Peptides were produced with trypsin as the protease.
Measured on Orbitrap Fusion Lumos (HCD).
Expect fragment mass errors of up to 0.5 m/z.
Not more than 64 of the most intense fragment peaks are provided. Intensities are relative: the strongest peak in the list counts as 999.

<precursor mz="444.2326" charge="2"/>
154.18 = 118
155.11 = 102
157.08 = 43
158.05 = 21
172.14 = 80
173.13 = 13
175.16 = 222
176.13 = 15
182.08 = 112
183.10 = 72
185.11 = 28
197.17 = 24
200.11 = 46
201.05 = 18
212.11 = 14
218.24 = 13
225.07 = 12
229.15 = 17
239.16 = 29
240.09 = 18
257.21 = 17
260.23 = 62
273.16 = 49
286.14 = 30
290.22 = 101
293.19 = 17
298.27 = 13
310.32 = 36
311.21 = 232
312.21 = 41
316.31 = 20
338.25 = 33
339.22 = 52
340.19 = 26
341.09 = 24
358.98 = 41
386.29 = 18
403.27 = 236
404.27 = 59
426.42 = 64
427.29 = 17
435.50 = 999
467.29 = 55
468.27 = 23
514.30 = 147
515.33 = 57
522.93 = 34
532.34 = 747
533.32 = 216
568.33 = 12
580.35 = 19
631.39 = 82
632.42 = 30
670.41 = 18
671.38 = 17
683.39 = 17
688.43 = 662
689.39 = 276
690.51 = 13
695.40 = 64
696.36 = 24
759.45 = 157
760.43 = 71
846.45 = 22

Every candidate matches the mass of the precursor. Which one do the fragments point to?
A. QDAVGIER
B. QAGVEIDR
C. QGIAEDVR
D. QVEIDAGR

The answer is QAGVEIDR, option B. b and y ions matched to peaks: 2 for A, 10 for B, 2 for C and 2 for D.

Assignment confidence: secure
Annotated peaks:
157.08: y_1-H2O+
172.14: a_2+
175.16: y_1+
182.08: b_2-H2O+
200.11: b_2+
239.16: b_3-H2O+
273.16: y_2-NH3+
290.22: y_2+
316.31: y_5++
338.25: b_4-H2O+
339.22: b_4-NH3+
403.27: y_3+
404.27: y_3+ isotope
435.50: parent-H2O++
467.29: b_5-H2O+
514.30: y_4-H2O+
532.34: y_4+
533.32: y_4+ isotope
631.39: y_5+
632.42: y_5+ isotope
688.43: y_6+
689.39: y_6+ isotope
695.40: b_7-H2O+
759.45: y_7+
760.43: y_7+ isotope